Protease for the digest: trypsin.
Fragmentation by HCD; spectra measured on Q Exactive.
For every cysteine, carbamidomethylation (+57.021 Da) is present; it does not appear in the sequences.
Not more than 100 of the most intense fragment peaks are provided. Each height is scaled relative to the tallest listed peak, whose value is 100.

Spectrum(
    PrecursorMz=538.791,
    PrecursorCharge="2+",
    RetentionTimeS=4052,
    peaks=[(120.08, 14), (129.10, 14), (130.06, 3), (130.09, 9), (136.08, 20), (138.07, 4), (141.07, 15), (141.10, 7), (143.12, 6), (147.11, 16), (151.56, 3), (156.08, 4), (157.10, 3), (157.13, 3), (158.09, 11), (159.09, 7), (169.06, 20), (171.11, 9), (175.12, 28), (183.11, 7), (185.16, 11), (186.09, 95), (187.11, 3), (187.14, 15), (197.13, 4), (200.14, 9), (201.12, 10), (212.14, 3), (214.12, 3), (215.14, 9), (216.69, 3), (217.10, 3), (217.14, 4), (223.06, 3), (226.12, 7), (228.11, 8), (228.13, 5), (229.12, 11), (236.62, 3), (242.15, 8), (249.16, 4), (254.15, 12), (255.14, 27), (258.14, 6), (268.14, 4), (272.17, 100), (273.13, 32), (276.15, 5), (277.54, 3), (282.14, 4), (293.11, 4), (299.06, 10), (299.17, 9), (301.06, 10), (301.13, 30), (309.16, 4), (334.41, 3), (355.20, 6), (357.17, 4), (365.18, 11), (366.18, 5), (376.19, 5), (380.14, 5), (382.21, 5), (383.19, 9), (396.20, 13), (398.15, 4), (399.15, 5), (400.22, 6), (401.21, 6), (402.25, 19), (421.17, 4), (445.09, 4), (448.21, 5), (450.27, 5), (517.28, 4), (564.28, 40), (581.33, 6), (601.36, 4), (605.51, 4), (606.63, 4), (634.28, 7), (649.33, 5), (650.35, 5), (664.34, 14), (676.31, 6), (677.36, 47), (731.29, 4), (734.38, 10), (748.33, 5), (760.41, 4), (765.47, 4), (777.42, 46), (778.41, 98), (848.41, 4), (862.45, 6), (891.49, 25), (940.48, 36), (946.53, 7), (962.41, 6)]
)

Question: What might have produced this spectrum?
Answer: ANITLYEPR
Probability correct: 99%

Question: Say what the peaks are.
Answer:
272.17 y2
778.41 y6
186.09 b2
677.36 y5
564.28 y4
175.12 y1
255.14 y2-NH3
891.49 y7
136.08 immonium Y
169.06 b2-NH3
187.14 int IT-CO
158.09 a2
383.19 b4-NH3
215.14 int IT
200.14 int NI-CO
299.17 b3
400.22 b4
401.21 y3
382.21 b4-H2O
228.13 int NI
760.41 y6-H2O
197.13 int IT-H2O
282.14 b3-NH3
293.11 int YE
Probably co-isolated: HYLFDVQR, charge 2, m/z 539.28; its peaks: b2 301.13, y3 402.25, y5 664.34, b5 676.31, y6 777.42, y7 940.48